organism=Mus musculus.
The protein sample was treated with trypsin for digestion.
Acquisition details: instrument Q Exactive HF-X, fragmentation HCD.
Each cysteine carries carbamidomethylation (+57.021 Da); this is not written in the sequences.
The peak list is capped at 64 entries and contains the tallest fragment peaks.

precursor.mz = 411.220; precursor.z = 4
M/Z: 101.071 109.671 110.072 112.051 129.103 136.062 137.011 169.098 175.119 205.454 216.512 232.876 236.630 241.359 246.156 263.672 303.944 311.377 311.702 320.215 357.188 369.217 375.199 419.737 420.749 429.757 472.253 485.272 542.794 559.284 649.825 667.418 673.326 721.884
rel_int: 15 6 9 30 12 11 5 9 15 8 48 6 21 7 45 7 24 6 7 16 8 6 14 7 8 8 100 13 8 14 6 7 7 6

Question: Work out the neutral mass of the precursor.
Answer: With 1.00728 as the proton mass, (m/z − 1.00728) × 4 = 1640.851 Da.

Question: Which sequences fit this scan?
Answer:
#1 KKEPAISSQNSPEAR (prob. 99%)

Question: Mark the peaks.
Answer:
101.071,immonium Q
129.103,b2²⁺
169.098,int PA
175.119,y1
236.630,y4²⁺
246.156,y2
357.188,y3-H2O
369.217,b3-NH3
375.199,y3
472.253,y4
485.272,b9²⁺
559.284,y5
667.418,b6
673.326,y6